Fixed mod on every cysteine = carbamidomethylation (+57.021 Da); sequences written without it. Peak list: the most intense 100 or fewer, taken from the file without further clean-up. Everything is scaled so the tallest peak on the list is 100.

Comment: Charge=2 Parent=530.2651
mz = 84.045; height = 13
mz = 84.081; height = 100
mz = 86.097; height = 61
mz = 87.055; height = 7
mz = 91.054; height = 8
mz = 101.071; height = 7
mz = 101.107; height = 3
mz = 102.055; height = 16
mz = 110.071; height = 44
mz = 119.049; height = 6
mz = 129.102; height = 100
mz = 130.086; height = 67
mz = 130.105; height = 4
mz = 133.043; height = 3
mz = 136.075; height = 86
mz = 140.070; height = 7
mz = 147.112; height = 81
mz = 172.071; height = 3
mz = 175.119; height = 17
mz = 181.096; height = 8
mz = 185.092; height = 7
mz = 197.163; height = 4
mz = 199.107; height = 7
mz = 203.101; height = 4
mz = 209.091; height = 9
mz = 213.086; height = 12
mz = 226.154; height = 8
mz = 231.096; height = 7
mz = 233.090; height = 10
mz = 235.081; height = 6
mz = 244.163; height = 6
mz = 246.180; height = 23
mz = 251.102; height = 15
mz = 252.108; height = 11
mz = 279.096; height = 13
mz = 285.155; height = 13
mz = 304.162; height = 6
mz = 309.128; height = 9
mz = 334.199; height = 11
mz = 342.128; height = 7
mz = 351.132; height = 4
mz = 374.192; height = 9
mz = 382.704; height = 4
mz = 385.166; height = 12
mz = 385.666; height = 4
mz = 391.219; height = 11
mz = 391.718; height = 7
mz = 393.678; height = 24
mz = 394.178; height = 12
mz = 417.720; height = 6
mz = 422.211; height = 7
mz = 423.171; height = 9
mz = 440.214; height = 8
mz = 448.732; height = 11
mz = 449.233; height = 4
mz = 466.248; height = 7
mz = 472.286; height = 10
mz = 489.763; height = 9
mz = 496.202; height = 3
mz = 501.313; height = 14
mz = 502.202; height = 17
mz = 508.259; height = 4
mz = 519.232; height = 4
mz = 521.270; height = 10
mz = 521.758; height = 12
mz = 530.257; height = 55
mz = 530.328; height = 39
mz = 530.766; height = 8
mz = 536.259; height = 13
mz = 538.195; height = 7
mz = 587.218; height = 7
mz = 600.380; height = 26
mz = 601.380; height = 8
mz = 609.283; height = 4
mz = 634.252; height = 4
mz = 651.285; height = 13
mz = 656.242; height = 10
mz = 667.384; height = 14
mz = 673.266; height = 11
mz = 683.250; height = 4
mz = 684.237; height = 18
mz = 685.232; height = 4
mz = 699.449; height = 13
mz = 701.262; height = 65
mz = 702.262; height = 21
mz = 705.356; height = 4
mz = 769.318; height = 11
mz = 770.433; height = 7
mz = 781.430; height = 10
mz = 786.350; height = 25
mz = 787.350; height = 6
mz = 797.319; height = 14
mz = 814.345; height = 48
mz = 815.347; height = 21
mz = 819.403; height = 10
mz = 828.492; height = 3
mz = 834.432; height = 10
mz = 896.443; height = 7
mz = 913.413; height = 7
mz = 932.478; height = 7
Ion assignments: 147.112: y1, 246.180: y2, 667.384: y6, 334.199: y6++, 781.430: y7, 391.219: y7++, 448.732: y8++, 279.096: b2, 587.218: b5, 701.262: b6, 351.132: b6++, 814.345: b7, 913.413: b8, 129.102: y1-H2O, 130.086: y1-NH3, 382.704: y7-NH3++, 440.214: y8-NH3++, 683.250: b6-H2O, 684.237: b6-NH3, 342.128: b6-H2O++, 797.319: b7-NH3, 251.102: a2, 673.266: a6, 786.350: a7, 172.071: internal-GN, 252.108: internal-NH, 285.155: internal-GNI, 309.128: internal-NHG, 422.211: internal-HGNI, 423.171: internal-NHGN, 84.081: imm. K-NH3, 86.097: imm. L/I, 87.055: imm. N, 101.107: imm. K, 110.071: imm. H, 136.075: imm. Y, 130.105: y1-H2O M+1, 391.718: y7++ M+1, 449.233: y8++ M+1, 702.262: b6 M+1, 787.350: a7 M+1, 815.347: b7 M+1
Sequence: YDNHGNIVK, confident
Elemental formula: C46H70N14O15
Monoisotopic mass: 1058.5145 Da
Intensity explained: 63%
Cleavages seen: 7 of 8
Precursor neutral mass: 1058.516 Da

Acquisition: Sampled organism(s): Mytilus edulis. Experimental condition: material: digestive gland mitochondria; extract: phosphoprotein enrichment; treatment: normoxic control. Digest: trypsin. Acquisition was done on Q Exactive.